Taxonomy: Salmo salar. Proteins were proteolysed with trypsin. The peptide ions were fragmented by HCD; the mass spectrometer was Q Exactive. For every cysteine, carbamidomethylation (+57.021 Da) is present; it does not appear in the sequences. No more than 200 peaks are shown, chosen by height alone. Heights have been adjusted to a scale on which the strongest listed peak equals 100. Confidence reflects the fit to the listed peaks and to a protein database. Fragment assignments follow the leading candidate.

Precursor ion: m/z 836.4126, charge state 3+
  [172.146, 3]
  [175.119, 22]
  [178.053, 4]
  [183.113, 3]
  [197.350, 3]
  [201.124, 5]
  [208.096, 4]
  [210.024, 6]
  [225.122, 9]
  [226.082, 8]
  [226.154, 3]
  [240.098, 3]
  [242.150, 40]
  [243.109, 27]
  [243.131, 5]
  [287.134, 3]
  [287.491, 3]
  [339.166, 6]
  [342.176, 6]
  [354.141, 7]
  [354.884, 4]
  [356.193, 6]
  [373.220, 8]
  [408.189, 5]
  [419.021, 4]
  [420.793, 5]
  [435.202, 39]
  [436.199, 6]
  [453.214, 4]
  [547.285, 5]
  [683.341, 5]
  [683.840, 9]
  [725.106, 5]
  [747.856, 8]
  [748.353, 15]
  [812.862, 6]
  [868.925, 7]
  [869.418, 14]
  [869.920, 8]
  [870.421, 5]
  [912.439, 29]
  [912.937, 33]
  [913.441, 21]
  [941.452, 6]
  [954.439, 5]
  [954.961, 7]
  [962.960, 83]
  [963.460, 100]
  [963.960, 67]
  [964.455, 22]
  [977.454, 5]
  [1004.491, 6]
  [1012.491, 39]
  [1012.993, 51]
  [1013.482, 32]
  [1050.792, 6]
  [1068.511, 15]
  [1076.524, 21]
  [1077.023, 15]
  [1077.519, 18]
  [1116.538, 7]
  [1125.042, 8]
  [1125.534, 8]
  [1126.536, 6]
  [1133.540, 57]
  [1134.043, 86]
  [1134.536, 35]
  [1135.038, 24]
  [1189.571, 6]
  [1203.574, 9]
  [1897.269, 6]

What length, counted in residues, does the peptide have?
The peptide is 21 residues long.

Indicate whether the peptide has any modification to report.
The answer is no.

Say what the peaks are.
y1	175.12
y3	435.20
y11++	683.34
y12++	747.86
y14++	868.93
y15++	912.44
y16++	962.96
y17++	1012.49
y18++	1076.52
y19++	1133.54
b2	242.15
b3	356.19
y2-NH3	287.13
y16-NH3++	954.44
y19-NH3++	1125.04
b2-NH3	225.12
b3-NH3	339.17
internal VT-H2O	183.11
internal VT	201.12
internal QN	243.11
internal NQV	342.18
y15++ isotope	912.94
y15++ 2nd isotope	913.44
y16++ isotope	963.46
y16++ 2nd isotope	963.96
y16++ 3rd isotope	964.46
y17++ isotope	1012.99
y18++ isotope	1077.02
y18++ 2nd isotope	1077.52
y19-NH3++ isotope	1125.53
y19++ isotope	1134.04
y19++ 2nd isotope	1134.54
y19++ 3rd isotope	1135.04

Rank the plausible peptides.
LQNQVTSLEEQLMSLRSDMER
Confidence: 99%

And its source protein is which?
Keratin, type I cytoskeletal 13 isoform X1 (LOC106564960, A0A1S3L7N7), residues 382 to 402 (shared; other genes: 3).

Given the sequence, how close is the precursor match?
The error is +0.2 ppm relative to the theoretical m/z of 836.4125.

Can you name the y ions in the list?
y1, y3, y11, y12, y14, y15, y16, y17, y18 and y19.